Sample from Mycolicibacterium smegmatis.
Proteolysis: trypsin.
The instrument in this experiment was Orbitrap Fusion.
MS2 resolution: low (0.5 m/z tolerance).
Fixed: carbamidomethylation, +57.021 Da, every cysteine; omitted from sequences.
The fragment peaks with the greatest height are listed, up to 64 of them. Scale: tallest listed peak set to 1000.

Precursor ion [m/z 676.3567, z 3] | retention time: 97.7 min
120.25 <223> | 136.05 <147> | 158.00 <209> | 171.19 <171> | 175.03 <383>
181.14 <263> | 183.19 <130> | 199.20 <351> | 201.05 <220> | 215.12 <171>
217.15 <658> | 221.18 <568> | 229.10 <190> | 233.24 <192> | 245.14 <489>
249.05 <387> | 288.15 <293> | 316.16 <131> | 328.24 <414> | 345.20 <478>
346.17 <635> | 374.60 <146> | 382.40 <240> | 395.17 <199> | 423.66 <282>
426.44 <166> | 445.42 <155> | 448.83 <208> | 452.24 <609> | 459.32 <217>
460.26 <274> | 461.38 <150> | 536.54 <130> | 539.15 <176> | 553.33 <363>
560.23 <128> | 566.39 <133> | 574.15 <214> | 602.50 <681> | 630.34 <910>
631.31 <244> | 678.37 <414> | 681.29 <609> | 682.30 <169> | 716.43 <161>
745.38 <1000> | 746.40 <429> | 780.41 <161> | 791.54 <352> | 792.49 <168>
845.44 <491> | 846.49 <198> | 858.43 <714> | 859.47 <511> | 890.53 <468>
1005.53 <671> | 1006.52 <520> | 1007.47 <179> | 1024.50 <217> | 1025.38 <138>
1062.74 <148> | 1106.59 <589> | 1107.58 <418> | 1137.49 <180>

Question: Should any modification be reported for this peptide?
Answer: Nope.

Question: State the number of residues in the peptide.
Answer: It has 19 residues.

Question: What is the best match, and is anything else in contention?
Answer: ADAHGILLVLDEVQTGYGR
Match confidence: 99%
Alternatives: none in contention

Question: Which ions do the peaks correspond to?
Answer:
m/z 175.03: y1
m/z 553.33: y5
m/z 681.29: y6
m/z 780.41: y7
m/z 1024.50: y9
m/z 1137.49: y10
m/z 678.37: b7
m/z 791.54: b8
m/z 890.53: b9
m/z 215.12: y2-NH3
m/z 395.17: b4 or y3
m/z 452.24: y4 or b5
m/z 560.23: b11^2 or y10-H2O^2
m/z 136.05: imm. Y
m/z 682.30: y6 13C
m/z 792.49: b8 13C
m/z 1025.38: y9 13C

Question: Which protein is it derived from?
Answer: (S)-3-amino-2-methylpropionate transaminase (MSMEI_2427, I7FBL3), residues 222 to 240.